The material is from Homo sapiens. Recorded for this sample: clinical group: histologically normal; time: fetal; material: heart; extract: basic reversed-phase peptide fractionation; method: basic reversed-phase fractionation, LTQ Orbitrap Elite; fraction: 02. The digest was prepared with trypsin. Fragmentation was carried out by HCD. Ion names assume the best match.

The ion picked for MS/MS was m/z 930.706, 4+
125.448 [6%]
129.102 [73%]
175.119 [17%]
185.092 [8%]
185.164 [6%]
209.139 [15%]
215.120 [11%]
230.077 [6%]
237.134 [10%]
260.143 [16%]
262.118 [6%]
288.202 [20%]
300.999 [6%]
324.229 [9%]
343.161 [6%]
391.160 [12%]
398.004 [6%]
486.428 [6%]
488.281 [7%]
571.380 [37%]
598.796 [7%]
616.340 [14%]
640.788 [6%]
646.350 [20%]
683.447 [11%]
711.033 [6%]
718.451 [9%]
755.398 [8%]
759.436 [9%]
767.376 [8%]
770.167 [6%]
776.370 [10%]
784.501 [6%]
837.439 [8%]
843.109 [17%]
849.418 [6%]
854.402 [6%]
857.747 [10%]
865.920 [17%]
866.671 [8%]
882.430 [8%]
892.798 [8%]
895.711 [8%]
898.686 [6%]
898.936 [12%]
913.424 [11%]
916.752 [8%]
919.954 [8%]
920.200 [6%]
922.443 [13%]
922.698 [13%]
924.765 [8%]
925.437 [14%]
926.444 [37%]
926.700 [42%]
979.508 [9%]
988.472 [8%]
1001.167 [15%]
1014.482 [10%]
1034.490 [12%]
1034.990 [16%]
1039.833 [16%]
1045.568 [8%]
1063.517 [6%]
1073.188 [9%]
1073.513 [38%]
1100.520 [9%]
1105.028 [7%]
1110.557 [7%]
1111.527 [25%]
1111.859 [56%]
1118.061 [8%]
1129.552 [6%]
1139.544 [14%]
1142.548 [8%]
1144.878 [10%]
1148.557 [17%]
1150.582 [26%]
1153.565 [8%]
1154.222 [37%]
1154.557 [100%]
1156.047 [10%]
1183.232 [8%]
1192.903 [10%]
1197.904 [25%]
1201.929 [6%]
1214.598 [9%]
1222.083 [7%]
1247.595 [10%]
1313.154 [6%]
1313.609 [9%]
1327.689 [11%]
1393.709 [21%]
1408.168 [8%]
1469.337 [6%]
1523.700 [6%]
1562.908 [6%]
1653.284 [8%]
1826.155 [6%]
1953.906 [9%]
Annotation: [(175.119, "y1 +R"), (288.202, "y2 +L"), (488.281, "y4 +AE"), (646.350, "y6 +SA"), (759.436, "y7 +I"), (1150.582, "y11"), (1393.709, "y13 +KD"), (1129.552, "y20++"), (843.109, "y22+++ +IR"), (1001.167, "y26+++"), (1073.188, "y28+++ +TD"), (1111.527, "y29+++ +D"), (1154.222, "y30+++ +K"), (865.920, "y30++++"), (1197.904, "y31+++ +M"), (898.686, "y31++++"), (260.143, "b2 +KM"), (776.370, "b19+++"), (1144.878, "b30+++"), (1247.595, "y12-H2O"), (926.444, "precursor-NH3++++"), (898.936, "y31++++ M+1"), (926.700, "precursor-NH3++++ M+1"), (1111.859, "y29+++ M+1"), (1154.557, "y30+++ M+1")]
Proposed sequence: KMKDTDSEEEIREAFRVFDKDGNGYISAAELR
Est. probability: 90%
Modifications: none
Elemental formula: C159H251N45O56S
Bond coverage: 14 of 31
Order not shown by the fragments: T5-D6, S7-E10, I11-R12, E13-D19, K20-D21, G22-Y25, S27-A28, A29-E30